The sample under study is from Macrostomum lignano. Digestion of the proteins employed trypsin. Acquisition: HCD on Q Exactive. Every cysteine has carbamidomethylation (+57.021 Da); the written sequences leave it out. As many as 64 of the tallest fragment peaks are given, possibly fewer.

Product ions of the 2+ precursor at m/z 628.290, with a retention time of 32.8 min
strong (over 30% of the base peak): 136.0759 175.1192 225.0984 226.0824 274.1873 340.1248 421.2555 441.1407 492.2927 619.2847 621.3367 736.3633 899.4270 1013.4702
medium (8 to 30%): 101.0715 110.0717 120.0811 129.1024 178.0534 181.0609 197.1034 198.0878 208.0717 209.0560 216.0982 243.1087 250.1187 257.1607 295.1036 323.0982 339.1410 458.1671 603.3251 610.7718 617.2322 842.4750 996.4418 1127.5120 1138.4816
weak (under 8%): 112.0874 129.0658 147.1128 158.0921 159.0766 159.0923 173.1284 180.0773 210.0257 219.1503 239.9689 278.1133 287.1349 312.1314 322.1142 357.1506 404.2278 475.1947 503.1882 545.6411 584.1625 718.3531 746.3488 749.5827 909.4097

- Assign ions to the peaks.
  a1+ 101.07
R-NH3 immonium 112.09
F immonium 120.08
Y immonium 136.08
y1-NH3+ 158.09
y1+ 175.12
b2-H2O+ 225.10
b2-NH3+ 226.08
b2+ 243.11
internal NY-CO 250.12
y2-NH3+ 257.16
y2+ 274.19
internal NY 278.11
b3-H2O+ 339.14
b3-NH3+ 340.12
b3+ 357.15
y3-NH3+ 404.23
y3+ 421.26
y4+ 492.29
b4-NH3+ 503.19
y5-H2O+ 603.33
b5-H2O+ 617.23
precursor-H2O++ 619.28
y5+ 621.34
y6-H2O+ 718.35
y6+ 736.36
y7+ 899.43
y8-NH3+ 996.44
y8+ 1013.47
y9+ 1127.51

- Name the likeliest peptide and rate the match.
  {"QNNYDEAFVR": 0.99}

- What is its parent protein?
  EF-hand domain-containing protein (BOX15_Mlig034129g2, A0A267F2V4), residues 35 to 44; it is shared, with other genes numbering 1.